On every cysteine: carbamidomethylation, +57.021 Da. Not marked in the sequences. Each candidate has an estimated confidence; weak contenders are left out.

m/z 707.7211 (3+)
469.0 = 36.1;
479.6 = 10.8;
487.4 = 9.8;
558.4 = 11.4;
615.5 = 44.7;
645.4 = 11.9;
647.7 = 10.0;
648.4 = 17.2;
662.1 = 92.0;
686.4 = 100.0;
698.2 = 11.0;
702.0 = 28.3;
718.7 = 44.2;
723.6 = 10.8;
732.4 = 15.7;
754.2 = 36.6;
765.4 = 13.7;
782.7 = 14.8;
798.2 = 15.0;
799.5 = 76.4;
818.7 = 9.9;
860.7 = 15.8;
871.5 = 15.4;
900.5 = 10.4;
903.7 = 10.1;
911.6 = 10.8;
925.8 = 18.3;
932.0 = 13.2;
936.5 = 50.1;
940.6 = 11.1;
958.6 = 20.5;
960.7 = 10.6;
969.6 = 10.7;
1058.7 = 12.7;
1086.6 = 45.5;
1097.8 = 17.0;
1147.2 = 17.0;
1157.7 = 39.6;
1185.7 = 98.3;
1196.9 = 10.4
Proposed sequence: AIVRSSLSGSQVHLAGAAGSPR
Conf.: almost certain, 99%
Runners-up: none found
Chemical formula: C89H153N31O29
Calculated mass: 2120.1450 Da
Mass error: -1.7 ppm
Cleavages seen: 12 of 21
Taxon: Pogona vitticeps
Observed mass: 2120.141 Da
Matched peaks:
- 469.0: y10^2
- 479.6: b14^3 or b10^2
- 487.4: y5
- 558.4: y6
- 615.5: y7
- 645.4: y14-H2O^2
- 662.1: b13^2
- 686.4: y8
- 698.2: y15^2
- 702.0: parent-H2O^3
- 718.7: b14^2
- 754.2: b15^2
- 782.7: b16^2
- 798.2: y17^2
- 799.5: y9
- 871.5: b9
- 925.8: b20^2
- 936.5: y10
- 940.6: b10-H2O
- 958.6: b10
- 1086.6: b11
- 1185.7: b12

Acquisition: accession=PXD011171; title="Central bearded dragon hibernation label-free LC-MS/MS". The sample was taken from Pogona vitticeps. The sample was digested using trypsin. Analysis was carried out on Orbitrap Fusion Lumos. MS2 resolution: low (0.5 m/z tolerance).